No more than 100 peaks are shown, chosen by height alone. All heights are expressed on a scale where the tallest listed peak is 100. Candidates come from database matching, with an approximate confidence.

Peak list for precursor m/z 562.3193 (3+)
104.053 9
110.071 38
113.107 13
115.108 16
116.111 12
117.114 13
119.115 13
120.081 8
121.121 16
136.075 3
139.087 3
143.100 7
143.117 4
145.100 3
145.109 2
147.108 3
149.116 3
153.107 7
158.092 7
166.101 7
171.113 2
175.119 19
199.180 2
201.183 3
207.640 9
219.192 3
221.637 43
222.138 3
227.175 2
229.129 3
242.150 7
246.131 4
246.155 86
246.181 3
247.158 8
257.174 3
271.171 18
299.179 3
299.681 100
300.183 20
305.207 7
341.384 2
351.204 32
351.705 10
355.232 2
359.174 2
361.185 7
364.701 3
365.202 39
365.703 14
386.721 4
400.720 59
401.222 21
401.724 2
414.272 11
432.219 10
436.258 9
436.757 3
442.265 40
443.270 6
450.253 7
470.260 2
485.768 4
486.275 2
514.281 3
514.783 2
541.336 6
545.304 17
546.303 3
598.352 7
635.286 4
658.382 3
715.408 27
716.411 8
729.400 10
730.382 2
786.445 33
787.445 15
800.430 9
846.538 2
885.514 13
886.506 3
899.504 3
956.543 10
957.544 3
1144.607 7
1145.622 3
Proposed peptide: [iTRAQ8plex]-HVGMAVAGLLADAR, very strong, 99%
Chemical formula: C66[13C]7H125N22[15N]O20S; Precursor mass error: -2.2 ppm; Share of listed intensity explained: 84%; Measured neutral mass: 1683.936 Da
Assigned peaks: 299.681 b3++, 246.155 y2, 400.720 b5++, 221.637 b1++, 442.265 b1, 365.202 b4++, 110.071 Imm-H, 786.445 y8, 715.408 y7, 401.222 b5++ isotope, 300.183 b3++ isotope, 175.119 y1, 271.171 b2++, 545.304 y5, 121.121 reporter, 115.108 reporter, 787.445 y8 isotope, 365.703 b4++ isotope, 119.115 reporter, 113.107 reporter, 885.514 y9, 117.114 reporter, 116.111 reporter, 414.272 a1, 432.219 y4, 729.400 b4, 956.543 y10, 800.430 b5, 104.053 Imm-M, 247.158 y2 isotope, 716.411 y7 isotope, 1144.607 y12, 598.352 b3, 242.150 int. AVA, 158.092 y1-NH3, 450.253 b6++, 361.185 y3, 541.336 b2, 443.270 b1 isotope, 485.768 b7++, 143.117 int. AV-CO, 957.544 y10 isotope, 514.281 b8++, 658.382 y6, 229.129 y2-NH3, 546.303 y5 isotope, 899.504 b6, 222.138 b1++ isotope, 514.783 b8++ isotope, 199.180 int. LL-CO, 171.113 int. AV, 355.232 int. AGLL, 470.260 y10-NH3++, 401.724 b5++ 2nd isotope, 359.174 int. VGMA, 227.175 int. LL

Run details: The digesting enzyme was trypsin. The mass spectrometer was Q Exactive.